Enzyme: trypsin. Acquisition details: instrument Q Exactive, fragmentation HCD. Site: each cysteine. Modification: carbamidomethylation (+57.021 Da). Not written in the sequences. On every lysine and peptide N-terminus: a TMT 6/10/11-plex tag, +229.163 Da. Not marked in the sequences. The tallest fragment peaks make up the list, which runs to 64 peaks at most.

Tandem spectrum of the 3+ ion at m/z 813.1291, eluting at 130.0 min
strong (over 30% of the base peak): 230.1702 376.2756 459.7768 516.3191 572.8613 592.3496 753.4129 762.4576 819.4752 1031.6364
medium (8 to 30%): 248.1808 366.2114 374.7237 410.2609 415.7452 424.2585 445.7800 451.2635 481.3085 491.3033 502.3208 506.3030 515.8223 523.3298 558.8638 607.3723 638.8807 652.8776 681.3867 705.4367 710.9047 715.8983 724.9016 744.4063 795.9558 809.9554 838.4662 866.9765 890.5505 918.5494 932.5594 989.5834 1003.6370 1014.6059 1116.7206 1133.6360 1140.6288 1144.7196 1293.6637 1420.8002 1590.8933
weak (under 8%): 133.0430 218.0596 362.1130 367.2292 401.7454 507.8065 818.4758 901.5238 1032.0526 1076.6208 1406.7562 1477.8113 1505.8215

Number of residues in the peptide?
It has 19 residues.

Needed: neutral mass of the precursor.
A neutral mass of 2436.365 Da follows from (m/z − 1.00728) × 3.

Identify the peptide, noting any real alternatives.
HRPQVAIICGSGLGGLTDK (0.99)

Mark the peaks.
133.0430 imm. C(cam), 218.0596 CG internal, 230.1702 tag ion, 362.1130 CGSG internal, 366.2114 b4-NH3++, 367.2292 b1, 374.7237 b4++, 376.2756 y1, 415.7452 b5-NH3++, 424.2585 b5++, 451.2635 b6-NH3++, 459.7768 b6++, 491.3033 y2, 506.3030 b2-NH3, 507.8065 b7-NH3++, 516.3191 b7++, 523.3298 b2, 572.8613 b8++, 592.3496 y3, 652.8776 b9++, 681.3867 b10++, 705.4367 y4, 715.8983 b11-H2O++, 724.9016 b11++, 744.4063 b12-H2O++, 753.4129 b12++, 762.4576 y5, 809.9554 b13++, 819.4752 y6, 838.4662 b14++, 866.9765 b15++, 890.5505 a6, 901.5238 b6-NH3, 918.5494 b6, 932.5594 y7, 989.5834 y8, 1003.6370 a7, 1014.6059 b7-NH3, 1031.6364 b7, 1076.6208 y9, 1116.7206 a8, 1133.6360 y10, 1144.7196 b8, 1293.6637 y11, 1406.7562 y12, 1505.8215 b12

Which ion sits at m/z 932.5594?
The signal at m/z 932.5594 corresponds to y7, namely the last 7 residues (LGGLTDK), charge 1+.

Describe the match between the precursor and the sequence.
m/z calculated: 813.1298. Resulting error: -0.9 ppm.

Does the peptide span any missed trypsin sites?
Missed sites: 0.

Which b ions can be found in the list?
b1, b2, b4, b5, b6, b7, b8, b9, b10, b11, b12, b13, b14 and b15.